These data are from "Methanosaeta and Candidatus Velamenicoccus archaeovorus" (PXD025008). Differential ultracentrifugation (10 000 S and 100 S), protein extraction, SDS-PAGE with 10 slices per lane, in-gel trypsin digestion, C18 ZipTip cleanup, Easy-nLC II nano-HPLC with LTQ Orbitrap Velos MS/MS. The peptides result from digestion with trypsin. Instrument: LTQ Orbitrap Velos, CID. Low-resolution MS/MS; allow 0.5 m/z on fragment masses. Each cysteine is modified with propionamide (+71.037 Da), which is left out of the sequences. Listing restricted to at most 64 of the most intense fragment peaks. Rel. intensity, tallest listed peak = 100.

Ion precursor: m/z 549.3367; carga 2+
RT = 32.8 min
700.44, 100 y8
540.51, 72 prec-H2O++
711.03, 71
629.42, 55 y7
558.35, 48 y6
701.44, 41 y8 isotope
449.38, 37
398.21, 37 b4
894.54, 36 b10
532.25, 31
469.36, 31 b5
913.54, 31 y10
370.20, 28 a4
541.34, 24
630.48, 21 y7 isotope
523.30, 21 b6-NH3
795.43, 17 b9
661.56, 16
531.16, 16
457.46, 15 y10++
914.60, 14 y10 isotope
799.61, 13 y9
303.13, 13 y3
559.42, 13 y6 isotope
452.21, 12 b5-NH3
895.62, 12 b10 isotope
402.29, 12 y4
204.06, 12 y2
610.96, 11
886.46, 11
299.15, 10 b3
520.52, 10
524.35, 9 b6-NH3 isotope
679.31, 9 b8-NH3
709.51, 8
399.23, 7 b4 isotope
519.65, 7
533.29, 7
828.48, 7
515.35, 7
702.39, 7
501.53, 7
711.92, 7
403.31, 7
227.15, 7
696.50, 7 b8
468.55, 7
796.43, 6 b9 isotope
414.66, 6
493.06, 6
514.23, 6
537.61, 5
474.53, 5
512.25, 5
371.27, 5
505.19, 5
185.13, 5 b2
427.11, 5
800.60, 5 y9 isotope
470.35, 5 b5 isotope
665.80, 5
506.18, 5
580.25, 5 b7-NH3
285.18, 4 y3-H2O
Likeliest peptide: IANVAAGVVVGK (0.99)
Mods: none
Molecular formula: C49H88N14O14
Error: -1.5 ppm
Explained intensity: 67%
Backbone bonds with an ion: 8 of 11